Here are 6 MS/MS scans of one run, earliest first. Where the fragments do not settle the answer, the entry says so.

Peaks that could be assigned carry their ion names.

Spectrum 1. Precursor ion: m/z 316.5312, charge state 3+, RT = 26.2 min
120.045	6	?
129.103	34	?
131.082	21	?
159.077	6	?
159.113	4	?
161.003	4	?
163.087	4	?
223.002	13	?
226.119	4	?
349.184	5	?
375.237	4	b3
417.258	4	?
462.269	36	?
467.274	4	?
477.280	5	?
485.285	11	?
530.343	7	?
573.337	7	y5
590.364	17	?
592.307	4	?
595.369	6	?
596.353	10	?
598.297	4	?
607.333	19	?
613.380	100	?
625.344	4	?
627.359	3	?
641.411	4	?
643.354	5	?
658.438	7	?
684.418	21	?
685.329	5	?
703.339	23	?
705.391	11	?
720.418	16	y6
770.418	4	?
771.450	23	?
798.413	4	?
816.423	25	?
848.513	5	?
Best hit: KVFRGNKV [0.30] or KVFRVGNK [0.15]
Observed mass: 946.572 Da

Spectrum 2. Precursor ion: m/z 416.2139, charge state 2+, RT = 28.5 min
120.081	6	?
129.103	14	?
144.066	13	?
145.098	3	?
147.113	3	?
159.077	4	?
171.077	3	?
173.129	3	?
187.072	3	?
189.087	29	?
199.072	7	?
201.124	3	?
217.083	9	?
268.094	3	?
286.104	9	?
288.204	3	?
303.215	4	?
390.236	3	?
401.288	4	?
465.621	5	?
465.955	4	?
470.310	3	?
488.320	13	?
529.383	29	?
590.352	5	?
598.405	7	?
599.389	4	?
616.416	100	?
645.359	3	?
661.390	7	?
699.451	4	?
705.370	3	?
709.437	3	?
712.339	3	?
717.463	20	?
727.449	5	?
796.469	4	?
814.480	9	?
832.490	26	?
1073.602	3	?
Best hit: none found
Observed mass: 830.413 Da

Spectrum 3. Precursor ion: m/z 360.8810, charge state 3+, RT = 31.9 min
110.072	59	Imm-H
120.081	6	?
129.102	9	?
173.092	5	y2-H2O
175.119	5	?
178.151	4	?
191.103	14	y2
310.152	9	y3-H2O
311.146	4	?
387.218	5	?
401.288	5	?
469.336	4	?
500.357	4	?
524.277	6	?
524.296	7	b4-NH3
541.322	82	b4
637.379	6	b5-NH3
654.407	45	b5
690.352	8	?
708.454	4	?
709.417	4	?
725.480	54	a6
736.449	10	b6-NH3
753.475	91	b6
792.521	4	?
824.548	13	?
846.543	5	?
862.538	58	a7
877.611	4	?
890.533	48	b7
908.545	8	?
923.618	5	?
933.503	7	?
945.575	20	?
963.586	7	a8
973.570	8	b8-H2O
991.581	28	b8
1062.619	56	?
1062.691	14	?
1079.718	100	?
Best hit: RRLDLVHTA [0.95]
Calculated monoisotopic mass: 1079.6200 Da | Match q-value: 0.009 | Protein's organism: Homo sapiens | Observed mass: 1079.621 Da

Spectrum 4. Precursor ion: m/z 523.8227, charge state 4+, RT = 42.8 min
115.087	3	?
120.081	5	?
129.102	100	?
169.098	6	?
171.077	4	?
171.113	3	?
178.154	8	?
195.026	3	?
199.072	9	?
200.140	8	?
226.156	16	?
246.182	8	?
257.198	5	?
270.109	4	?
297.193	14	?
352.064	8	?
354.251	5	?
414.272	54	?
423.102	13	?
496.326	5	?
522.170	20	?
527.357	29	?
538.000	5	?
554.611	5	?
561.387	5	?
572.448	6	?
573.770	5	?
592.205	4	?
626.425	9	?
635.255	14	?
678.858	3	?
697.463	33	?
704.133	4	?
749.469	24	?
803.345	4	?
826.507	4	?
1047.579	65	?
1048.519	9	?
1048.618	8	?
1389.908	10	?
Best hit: unknown
Observed mass: 2091.262 Da

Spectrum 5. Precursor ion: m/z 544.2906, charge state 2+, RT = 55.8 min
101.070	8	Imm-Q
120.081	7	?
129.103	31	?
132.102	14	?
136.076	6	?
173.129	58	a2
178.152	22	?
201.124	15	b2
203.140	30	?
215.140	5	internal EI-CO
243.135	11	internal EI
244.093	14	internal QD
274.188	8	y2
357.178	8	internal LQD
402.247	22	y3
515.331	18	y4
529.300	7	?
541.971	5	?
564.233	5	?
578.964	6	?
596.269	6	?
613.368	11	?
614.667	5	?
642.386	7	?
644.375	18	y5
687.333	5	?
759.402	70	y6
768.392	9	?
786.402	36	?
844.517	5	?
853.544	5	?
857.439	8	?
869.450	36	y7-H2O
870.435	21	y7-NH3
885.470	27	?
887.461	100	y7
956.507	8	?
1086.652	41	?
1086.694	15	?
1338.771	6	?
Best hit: SLQDEIQRV [0.99]
Calculated monoisotopic mass: 1086.5669 Da | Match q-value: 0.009 | Protein's organism: Homo sapiens | Observed mass: 1086.567 Da

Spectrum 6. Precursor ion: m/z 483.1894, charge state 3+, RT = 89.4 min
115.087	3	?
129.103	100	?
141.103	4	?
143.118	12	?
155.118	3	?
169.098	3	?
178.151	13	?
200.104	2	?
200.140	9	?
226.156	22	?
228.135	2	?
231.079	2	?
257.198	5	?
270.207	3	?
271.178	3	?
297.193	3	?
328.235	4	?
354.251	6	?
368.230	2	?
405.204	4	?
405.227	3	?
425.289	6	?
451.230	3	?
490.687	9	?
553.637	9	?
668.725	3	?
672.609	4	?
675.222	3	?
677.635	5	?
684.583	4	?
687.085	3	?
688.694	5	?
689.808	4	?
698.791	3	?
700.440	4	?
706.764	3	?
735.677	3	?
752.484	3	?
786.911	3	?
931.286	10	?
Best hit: unassigned
Observed mass: 1446.546 Da

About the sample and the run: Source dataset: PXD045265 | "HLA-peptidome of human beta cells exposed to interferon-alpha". Sample organism: Homo sapiens. Protease treatment was omitted before the peptides were measured. The mass spectrometer used for acquisition was Q Exactive HF.